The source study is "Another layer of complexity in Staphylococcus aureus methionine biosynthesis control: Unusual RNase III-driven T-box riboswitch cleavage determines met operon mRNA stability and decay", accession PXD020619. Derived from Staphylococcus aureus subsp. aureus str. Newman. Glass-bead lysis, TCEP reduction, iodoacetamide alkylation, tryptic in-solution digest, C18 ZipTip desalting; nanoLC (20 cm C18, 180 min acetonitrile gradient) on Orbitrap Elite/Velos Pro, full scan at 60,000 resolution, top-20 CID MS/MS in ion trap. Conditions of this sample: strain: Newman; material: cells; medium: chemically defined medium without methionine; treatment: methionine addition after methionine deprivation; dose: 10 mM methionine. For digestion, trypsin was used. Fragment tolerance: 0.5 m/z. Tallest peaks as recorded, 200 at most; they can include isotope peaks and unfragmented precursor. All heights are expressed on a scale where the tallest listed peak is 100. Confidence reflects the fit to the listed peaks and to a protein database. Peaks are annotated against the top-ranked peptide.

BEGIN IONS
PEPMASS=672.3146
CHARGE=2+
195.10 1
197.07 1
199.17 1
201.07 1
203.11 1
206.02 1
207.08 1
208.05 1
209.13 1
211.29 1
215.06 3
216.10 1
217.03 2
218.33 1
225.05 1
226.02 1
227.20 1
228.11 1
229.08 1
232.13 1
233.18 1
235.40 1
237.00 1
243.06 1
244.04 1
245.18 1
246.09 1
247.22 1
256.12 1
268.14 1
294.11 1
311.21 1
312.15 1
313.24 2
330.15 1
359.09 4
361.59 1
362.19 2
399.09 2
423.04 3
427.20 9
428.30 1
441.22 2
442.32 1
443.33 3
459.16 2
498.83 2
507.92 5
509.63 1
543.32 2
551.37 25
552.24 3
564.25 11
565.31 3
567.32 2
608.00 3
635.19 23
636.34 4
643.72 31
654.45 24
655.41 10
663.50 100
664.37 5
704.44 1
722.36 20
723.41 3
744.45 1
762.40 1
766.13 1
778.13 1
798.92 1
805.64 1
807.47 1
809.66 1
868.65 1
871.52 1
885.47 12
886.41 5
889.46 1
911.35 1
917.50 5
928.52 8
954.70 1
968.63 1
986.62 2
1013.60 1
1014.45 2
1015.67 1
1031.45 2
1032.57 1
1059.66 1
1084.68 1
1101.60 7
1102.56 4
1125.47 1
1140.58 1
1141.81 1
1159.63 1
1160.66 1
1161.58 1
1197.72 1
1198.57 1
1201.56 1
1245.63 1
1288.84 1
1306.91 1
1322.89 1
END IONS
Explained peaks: y2 (313.24), y3 (427.20), y4 (564.25), y5 (635.19), y6 (722.36), y7 (885.47), y7(2+) (443.33), y8(2+) (507.92), y9 (1101.60), y9(2+) (551.37), y10(2+) (608.00), b8 (917.50), y8-H2O(2+) (498.83), b4-H2O (441.22), a2 (215.06), precursor-H2O(2+) (663.50), y3 13C (428.30), y4 13C (565.31), y5 13C (636.34), y6 13C (723.41), y7 13C (886.41), y9 13C (1102.56)
Proposed peptide: EISEYSAHNQR(+10)
P(correct): 0.99
Other candidates: none found
Mods: a heavy SILAC label on R11
Molecular formula: C49[13C]6H84N14[15N]4O21
Explained intensity: 64%
Bond coverage: 9 of 10
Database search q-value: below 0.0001
Protein match: GTP cyclohydrolase FolE2 (folE2, A6QEL9)
Residues: 181-191
Neutral mass: 1342.615 Da